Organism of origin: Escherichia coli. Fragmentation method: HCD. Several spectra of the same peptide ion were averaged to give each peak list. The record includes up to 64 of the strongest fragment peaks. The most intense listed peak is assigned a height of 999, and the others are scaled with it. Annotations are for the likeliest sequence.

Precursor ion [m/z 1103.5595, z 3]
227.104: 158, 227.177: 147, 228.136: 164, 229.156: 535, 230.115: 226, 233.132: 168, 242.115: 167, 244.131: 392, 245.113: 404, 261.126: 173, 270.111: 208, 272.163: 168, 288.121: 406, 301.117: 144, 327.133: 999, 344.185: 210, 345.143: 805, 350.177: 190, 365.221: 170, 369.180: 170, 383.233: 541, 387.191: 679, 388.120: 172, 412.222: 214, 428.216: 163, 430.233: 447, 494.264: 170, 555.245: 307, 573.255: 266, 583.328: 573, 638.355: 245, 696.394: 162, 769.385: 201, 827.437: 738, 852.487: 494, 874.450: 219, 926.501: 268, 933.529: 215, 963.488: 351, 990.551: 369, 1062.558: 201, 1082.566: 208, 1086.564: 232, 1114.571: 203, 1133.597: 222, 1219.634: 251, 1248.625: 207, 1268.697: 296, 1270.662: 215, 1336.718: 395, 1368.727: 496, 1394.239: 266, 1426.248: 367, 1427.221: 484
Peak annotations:
y3 350.177
y8 963.488
y9 1062.558
y10 1133.597
y11 1248.625
y23 2+ 1270.662
y25 2+ 1368.727
y26 2+ 1426.248
b3 288.121
b4 345.143
b6 573.255
b8 769.385
y25-CH4SO 2+ 1336.718
y26-CH4SO 2+ 1394.239
b3-H2O 270.111
b4-H2O 327.133
b6-H2O 555.245
int ATG 230.115
int TGI 272.163
int TGID 387.191
Ranking:
1) DATGIDPVSLIAFDKVVM[Oxidation]TADAVKQVEEM[Oxidation]LA | 90%
Molecular formula: C144H238N34O50S2
Monoisotopic mass: 3307.6567 Da
Explained intensity: 43%
Protein's organism: Escherichia coli
Residues the ladder does not order: D1-T3, P7-V8, S9-A20, K24-E28, M29-A31